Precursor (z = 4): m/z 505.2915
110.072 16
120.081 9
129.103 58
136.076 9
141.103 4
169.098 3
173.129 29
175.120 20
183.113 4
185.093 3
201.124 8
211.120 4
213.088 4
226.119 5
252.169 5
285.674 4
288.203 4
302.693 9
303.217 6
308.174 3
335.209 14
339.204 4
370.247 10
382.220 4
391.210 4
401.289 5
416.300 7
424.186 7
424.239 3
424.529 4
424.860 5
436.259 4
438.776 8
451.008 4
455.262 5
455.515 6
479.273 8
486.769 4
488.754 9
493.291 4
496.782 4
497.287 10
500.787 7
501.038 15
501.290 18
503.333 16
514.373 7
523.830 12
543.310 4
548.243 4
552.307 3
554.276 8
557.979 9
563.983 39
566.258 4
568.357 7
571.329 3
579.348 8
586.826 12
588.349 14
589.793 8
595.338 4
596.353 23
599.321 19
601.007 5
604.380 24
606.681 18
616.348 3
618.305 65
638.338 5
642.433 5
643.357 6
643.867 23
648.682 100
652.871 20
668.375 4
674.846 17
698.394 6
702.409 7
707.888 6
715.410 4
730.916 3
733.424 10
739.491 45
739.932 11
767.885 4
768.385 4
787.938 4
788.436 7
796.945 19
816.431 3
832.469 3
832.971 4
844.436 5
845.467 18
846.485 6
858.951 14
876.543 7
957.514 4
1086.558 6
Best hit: SLKPDSLRFQLETSLKR, 99%
Mods: none | Elemental formula: C89H152N26O27 | Calculated mass: 2017.1320 Da | Intensity explained: 31% | Bonds covered: 11 of 16 | Source protein: Aldo-keto reductase family 7 member A3 (AKR7A3, O95154) | Location: 85-101 | Residues whose order the peaks leave open: S1-L2, S6-Q10
Fragment matches: {"563.98": "y14+++", "173.13": "a2", "604.38": "y5", "175.12": "y1", "796.95": "y13++", "606.68": "y15+++", "501.29": "precursor-NH3++++ isotope", "845.47": "y14++", "503.33": "y4", "501.04": "precursor-NH3++++", "586.83": "b10++", "733.42": "y6", "302.69": "y5++", "120.08": "Imm-F", "479.27": "y8-NH3++", "201.12": "b2", "416.30": "y3", "500.79": "precursor-H2O++++", "788.44": "y13-NH3++", "707.89": "b12++", "303.22": "y2", "455.52": "y15++++ isotope", "455.26": "y15++++", "252.17": "y4++", "787.94": "y13-H2O++", "715.41": "y6-H2O", "493.29": "y12+++", "183.11": "b2-H2O", "730.92": "y12-NH3++"}

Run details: Origin (species): Homo sapiens. Spectra were acquired by HCD fragmentation.